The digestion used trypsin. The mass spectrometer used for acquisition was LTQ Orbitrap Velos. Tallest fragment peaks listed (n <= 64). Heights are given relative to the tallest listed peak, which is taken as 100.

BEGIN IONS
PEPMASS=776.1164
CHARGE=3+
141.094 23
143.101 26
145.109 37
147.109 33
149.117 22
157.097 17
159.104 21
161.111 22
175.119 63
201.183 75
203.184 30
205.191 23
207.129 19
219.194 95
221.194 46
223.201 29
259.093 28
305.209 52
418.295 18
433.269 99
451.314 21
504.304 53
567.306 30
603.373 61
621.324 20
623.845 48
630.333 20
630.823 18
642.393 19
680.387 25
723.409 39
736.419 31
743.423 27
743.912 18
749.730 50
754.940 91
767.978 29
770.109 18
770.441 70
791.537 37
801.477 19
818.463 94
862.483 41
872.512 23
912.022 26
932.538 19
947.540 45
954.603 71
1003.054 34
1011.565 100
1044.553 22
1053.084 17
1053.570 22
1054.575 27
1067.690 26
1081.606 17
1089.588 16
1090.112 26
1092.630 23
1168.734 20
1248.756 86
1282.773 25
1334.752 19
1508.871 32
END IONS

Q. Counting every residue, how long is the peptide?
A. 15 amino acid residues.

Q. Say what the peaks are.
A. y1 (175.119); intact tag (305.209); b1 (433.269); b2 (504.304); b3 (603.373); y10^2 (754.940); precursor-18^3 (770.109); precursor-17^3 (770.441); y4 (791.537); b5 (818.463); y12^2 (862.483); y13^2 (912.022); y14^2 (947.540); y5 (954.603); b7 (1044.553); y6 (1067.690); y7 (1168.734); y8 (1282.773); y10 (1508.871)

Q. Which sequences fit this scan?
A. [iTRAQ8plex]-QAVTNPENTLYAIK[iTRAQ8plex]R
Probability: 99%